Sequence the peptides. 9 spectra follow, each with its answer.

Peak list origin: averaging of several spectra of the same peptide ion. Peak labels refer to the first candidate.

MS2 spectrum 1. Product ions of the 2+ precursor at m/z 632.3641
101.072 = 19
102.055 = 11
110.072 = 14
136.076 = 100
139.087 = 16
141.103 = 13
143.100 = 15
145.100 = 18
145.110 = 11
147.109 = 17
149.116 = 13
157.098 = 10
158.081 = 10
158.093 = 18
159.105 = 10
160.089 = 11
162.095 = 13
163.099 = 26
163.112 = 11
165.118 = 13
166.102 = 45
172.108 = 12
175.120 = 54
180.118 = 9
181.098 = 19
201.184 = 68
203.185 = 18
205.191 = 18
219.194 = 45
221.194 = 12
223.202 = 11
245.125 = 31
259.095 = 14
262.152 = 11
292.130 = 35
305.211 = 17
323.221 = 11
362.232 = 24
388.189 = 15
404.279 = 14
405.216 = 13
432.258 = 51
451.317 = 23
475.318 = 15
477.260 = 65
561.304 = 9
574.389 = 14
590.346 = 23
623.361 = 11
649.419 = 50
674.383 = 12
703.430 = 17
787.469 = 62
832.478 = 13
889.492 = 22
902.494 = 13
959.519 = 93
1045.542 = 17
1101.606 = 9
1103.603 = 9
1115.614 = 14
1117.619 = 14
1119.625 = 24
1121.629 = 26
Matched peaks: b2 477.260, y7 787.469, y1 175.120, y4 432.258, y2-NH3 245.125, b1 362.232, b3 590.346, b6 889.492, y1-NH3 158.093, tag ion 305.211, b4 703.430, b5 832.478, y8 902.494, y6 674.383, parent-H2O(2+) 623.361, imm. E 102.055, y2 262.152, y5 561.304
Peptide call: [iTRAQ8plex]-GDLLEGISR - almost certain, 99%
Elemental formula: C47[13C]7H94N15[15N]O18 | Share of listed intensity explained: 31% | From protein: Fructose-1,6-bisphosphatase 1 class 2 (glpX, P0A9C9) | Order not fixed by the main ion series: none

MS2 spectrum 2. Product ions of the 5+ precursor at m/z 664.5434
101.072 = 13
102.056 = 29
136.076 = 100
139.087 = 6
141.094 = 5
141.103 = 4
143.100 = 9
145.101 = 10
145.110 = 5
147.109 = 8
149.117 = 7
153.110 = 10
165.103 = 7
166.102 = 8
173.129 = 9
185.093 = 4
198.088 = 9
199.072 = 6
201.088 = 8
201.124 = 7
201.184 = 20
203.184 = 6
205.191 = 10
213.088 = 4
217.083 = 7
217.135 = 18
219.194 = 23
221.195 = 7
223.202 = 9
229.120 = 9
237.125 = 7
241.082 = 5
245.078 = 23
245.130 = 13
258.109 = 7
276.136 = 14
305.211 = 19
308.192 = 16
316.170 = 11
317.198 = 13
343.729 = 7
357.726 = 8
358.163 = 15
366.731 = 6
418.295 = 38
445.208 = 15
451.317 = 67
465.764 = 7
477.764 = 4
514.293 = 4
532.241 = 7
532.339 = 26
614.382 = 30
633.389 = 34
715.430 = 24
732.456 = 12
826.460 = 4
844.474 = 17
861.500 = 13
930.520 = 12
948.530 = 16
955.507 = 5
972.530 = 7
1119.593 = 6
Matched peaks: imm. Y 136.076, y1 451.317, b1 418.295, b3 633.389, y2 614.382, imm. E 102.056, b2 532.339, y3 715.430, int. DE 245.078, tag ion 305.211, int. PF-CO 217.135, y4 844.474, b6 948.530, int. PFAE 445.208, int. LDE 358.163, int. FQ 276.136, b5 861.500, int. PF 245.130, imm. Q 101.072, b4 732.456, b6-H2O 930.520, int. PFA 316.170, int. VE 229.120, int. TV-CO 173.129, int. AE 201.088, y5 972.530, int. QE 258.109, int. TV 201.124, int. ES 217.083, y6 1119.593, int. ES-H2O 199.072, y5-NH3 955.507, y4-H2O 826.460, int. SP 185.093, y5-H2O(2+) 477.764
Peptide call: [iTRAQ8plex]-INTVESPFAEYSSLDELFQETYK[iTRAQ8plex] - almost certain, 99%
Elemental formula: C137[13C]14H228N32[15N]2O49 | Share of listed intensity explained: 72% | From protein: Bacterial non-heme ferritin (ftnA, P0A998) | Order not fixed by the main ion series: P7-L17

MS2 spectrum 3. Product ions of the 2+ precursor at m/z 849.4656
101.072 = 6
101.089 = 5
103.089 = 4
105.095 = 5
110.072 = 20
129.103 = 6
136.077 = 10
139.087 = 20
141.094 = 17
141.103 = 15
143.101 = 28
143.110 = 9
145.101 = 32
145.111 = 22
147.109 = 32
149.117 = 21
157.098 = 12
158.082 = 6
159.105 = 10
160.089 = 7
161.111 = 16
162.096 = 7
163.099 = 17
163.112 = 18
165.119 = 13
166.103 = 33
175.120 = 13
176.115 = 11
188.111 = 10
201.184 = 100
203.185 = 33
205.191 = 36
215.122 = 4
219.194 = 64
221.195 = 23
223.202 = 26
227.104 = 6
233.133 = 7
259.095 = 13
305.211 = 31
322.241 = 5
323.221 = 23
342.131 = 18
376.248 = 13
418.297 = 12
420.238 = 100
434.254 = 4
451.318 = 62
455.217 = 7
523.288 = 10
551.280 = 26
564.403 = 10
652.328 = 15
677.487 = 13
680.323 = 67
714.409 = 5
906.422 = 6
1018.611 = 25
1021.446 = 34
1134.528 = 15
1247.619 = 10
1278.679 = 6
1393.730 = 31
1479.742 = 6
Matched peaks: b1 420.238, b3 680.323, y1 451.318, b6 1021.446, tag ion 305.211, b2 551.280, y6 1018.611, int. PED 342.131, a3 652.328, b7 1134.528, y3 677.487, y2 564.403, a2 523.288, b8 1247.619, int. PEDL 455.217, b5 906.422
Peptide call: [iTRAQ8plex]-DMEPEDLLK[iTRAQ8plex] - almost certain, 99%
Elemental formula: C60[13C]14H124N16[15N]2O24S | Share of listed intensity explained: 35% | From protein: Nitrate/nitrite response regulator protein NarL (narL, P0AF28) | Order not fixed by the main ion series: P4-E5

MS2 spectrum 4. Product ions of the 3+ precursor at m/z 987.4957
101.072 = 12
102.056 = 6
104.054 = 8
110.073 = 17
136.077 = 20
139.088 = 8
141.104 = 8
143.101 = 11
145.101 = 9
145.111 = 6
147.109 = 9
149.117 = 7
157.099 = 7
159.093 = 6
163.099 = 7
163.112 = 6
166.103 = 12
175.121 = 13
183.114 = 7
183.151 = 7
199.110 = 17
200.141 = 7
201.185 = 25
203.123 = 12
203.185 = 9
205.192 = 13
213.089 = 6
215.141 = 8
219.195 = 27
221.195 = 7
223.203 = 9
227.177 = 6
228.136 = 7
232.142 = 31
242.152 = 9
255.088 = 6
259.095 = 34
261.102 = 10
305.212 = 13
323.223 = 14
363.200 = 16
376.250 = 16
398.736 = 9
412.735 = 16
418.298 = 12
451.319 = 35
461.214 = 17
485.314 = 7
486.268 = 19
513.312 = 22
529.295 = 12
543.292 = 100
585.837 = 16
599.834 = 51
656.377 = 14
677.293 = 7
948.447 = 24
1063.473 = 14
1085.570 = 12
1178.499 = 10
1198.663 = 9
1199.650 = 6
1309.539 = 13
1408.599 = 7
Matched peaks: b7(2+) 543.292, b8(2+) 599.834, y2 232.142, y9 948.447, b2 513.312, b6(2+) 486.268, y4 461.214, imm. H 110.073, b4(2+) 363.200, b1 376.250, b5(2+) 412.735, b9(2+) 656.377, y10 1063.473, y1 175.121, y12 1309.539, tag ion 305.212, imm. Q 101.072, b7 1085.570, y11 1178.499, b8 1198.663, int. LQ 242.152, int. TL 215.141, imm. M 104.054, y13 1408.599, y6 677.293, int. NI 228.136, int. NI-CO 200.141, a2 485.314, b8 iso1 1199.650, int. PD 213.089, int. IL 227.177
Peptide call: [iTRAQ8plex]-AHPDVFNILLQVMDN[Deamidated]GTLTDNN[Deamidated]GR - highly likely, 95% / [iTRAQ8plex]-AHPDVFNILLQVMDN[Deamidated]GTLTDN[Deamidated]NGR - less likely, 5%
Elemental formula: C120[13C]7H202N35[15N]O43S | Share of listed intensity explained: 56% | From protein: ATP-dependent Clp protease ATP-binding subunit ClpA (clpA, P0ABH9) | Order not fixed by the main ion series: P3-D4, L10-Q11, G16-L18, T19-D20, N21-N22

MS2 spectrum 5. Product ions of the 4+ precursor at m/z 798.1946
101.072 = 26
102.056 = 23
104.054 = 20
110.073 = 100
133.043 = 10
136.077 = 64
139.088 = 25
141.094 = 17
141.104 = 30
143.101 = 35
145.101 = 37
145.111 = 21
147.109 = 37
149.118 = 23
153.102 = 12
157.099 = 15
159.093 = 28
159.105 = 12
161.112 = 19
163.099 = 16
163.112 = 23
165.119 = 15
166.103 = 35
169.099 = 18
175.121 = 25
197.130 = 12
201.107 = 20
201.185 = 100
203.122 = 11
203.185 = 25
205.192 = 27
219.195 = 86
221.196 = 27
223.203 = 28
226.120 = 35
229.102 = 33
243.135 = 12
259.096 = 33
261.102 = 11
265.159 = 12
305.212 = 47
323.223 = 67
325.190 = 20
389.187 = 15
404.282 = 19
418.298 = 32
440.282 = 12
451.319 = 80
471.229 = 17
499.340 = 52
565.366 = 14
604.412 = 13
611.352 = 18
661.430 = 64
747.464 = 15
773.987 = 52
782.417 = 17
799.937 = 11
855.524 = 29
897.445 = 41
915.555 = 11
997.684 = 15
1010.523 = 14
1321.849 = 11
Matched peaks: y1 451.319, imm. Y 136.077, b6(2+) 661.430, b3(2+) 499.340, b8(2+) 773.987, tag ion 305.212, y5 897.445, b9(2+) 855.524, imm. Q 101.072, imm. E 102.056, imm. M 104.054, int. PLN 325.190, y2 611.352, int. PMIE 471.229, y4 782.417, b3 997.684, int. PQY 389.187, b2 565.366, y6 1010.523, b5(2+) 604.412, b6 1321.849, imm. C(cam) 133.043
Peptide call: [iTRAQ8plex]-FLK[iTRAQ8plex]PLNPQYPMIEIN[Deamidated]GNC[Carbamidomethyl]K[iTRAQ8plex] - almost certain, 98%
Elemental formula: C124[13C]21H233N34[15N]3O38S2 | Share of listed intensity explained: 36% | Order not fixed by the main ion series: F1-L2, P4-L5, P7-Q8, P10-E13, G16-N17

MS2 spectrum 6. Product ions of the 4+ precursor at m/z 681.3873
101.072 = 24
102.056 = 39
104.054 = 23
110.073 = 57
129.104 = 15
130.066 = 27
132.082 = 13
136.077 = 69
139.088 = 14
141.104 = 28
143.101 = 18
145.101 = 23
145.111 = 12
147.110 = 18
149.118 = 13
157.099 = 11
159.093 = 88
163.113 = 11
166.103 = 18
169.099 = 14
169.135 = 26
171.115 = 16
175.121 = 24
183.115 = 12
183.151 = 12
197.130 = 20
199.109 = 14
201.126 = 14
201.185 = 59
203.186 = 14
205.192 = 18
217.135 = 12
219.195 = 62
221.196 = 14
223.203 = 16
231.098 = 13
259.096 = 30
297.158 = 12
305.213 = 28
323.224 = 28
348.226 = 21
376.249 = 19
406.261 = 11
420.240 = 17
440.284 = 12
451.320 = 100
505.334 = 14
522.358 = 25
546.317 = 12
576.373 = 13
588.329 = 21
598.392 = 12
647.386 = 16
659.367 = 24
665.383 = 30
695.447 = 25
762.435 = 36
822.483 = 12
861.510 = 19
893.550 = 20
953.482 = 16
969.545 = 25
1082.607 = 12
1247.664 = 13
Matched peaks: y1 451.320, imm. W 159.093, imm. E 102.056, b5 762.435, b4 665.383, tag ion 305.213, y3 695.447, y3(2+) 348.226, y5 893.550, b1 376.249, b6 861.510, b10 1247.664, y2 598.392, b3-H2O 546.317, y12-H2O(2+) 822.483
Peptide call: [iTRAQ8plex]-ASTTPVEADAWLIAVPTPFK[iTRAQ8plex] - highly likely, 90%
Elemental formula: C113[13C]14H200N28[15N]2O35 | Share of listed intensity explained: 32% | From protein: UDP-N-acetyl-D-mannosamine dehydrogenase (wecC, P27829) | Order not fixed by the main ion series: S2-T4, E7-A10, W11-V15, P16-T17

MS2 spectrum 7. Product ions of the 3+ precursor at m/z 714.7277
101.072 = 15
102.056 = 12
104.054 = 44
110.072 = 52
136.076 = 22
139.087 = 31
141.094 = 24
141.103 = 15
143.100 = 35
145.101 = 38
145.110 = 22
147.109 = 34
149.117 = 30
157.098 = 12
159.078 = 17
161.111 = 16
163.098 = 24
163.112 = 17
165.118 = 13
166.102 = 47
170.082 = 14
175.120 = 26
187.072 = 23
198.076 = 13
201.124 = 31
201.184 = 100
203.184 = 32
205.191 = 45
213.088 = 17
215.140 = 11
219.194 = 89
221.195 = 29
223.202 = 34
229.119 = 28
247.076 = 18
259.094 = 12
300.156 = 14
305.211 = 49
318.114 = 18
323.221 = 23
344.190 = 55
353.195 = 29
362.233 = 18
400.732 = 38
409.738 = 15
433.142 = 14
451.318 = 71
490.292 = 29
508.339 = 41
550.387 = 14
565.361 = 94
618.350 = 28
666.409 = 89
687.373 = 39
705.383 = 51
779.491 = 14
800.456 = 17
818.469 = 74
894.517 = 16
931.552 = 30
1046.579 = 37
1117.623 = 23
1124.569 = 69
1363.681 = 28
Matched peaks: y3 565.361, y4 666.409, b5 818.469, y1 451.318, b4 705.383, tag ion 305.211, imm. M 104.054, y2 508.339, b4-H2O 687.373, b7 1046.579, b6 931.552, b2 490.292, b10 1363.681, b3 618.350, b8 1117.623, int. DAM 318.114, b1 362.233, b5-H2O 800.456, y6 894.517, imm. Q 101.072, y5 779.491, int. DAMD 433.142, int. IDA 300.156
Peptide call: [iTRAQ8plex]-GQQSIIDAMDITGGK[iTRAQ8plex] - almost certain, 99%
Elemental formula: C77[13C]14H156N24[15N]2O30S | Share of listed intensity explained: 41% | From protein: Acyl-coenzyme A dehydrogenase (fadE, Q47146) | Order not fixed by the main ion series: none

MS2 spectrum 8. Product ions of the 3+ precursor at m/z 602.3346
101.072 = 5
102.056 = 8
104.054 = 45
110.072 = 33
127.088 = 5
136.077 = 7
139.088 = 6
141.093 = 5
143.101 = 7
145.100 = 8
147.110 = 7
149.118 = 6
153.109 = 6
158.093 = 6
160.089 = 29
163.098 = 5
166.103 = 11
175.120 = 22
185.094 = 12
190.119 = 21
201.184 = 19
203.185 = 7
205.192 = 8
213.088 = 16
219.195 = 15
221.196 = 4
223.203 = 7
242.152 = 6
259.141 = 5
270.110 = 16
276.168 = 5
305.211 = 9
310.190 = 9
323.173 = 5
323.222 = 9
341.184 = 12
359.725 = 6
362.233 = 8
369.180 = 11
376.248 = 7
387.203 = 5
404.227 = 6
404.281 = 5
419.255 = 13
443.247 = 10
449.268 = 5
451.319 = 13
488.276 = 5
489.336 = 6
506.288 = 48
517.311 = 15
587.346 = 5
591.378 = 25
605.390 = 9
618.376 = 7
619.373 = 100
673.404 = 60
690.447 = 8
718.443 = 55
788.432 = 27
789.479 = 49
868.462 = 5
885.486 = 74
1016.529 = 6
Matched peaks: b4 619.373, y8 885.486, y6 673.404, b5 718.443, b6 789.479, b3 506.288, imm. M 104.054, y7 788.432, a4 591.378, y1 175.120, int. PDG 270.110, int. PD 213.088, y4 517.311, int. PD-CO 185.094, int. PDGV 369.180, y8(2+) 443.247, tag ion 305.211, b1 362.233, a5 690.447, y3 404.227, y1-NH3 158.093, int. LQ 242.152, y9 1016.529, y2-NH3 259.141, b2 449.268, y8-NH3 868.462, imm. Q 101.072, y2 276.168, y3-NH3 387.203, b3-H2O 488.276
Peptide call: [iTRAQ8plex]-GSGLVAMPDGVLQTR - almost certain, 99%
Elemental formula: C70[13C]7H133N22[15N]O24S | Share of listed intensity explained: 67% | From protein: UPF0098 protein YbhB (ybhB, P12994) | Order not fixed by the main ion series: G10-V11

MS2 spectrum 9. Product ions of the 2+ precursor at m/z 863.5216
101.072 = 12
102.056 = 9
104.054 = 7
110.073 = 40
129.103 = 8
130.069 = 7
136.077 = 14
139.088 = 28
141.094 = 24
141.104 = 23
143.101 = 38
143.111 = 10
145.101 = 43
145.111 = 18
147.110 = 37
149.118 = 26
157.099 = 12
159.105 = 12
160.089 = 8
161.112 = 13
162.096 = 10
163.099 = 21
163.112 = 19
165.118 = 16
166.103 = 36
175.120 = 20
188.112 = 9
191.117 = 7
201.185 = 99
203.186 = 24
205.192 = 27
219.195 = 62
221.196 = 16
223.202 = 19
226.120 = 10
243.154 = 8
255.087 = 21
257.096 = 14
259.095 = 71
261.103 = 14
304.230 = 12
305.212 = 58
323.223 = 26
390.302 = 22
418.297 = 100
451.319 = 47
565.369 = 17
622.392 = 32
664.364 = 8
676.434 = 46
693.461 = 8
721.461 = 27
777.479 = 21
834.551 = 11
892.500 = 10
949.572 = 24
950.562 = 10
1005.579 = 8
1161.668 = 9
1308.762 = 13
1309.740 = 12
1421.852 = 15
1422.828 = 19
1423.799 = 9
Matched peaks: b1 418.297, tag ion 305.212, y1 451.319, y3 676.434, b3 622.392, b4 721.461, b6 949.572, a1 390.302, y4 777.479, b2 565.369, y9 1308.762, imm. Q 101.072, b5 834.551, b6 iso1 950.562, y5 892.500, y8 1161.668, y6 1005.579, a4 693.461
Peptide call: [iTRAQ8plex]-IFGVIDTPQK[iTRAQ8plex] - almost certain, 99%
Elemental formula: C66[13C]14H132N18[15N]2O21 | Share of listed intensity explained: 32% | From protein: Cytochrome c-type protein NapC (napC, P0ABL5) | Order not fixed by the main ion series: P8-Q9

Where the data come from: Sample source (organism): Escherichia coli. Fragmentation | HCD.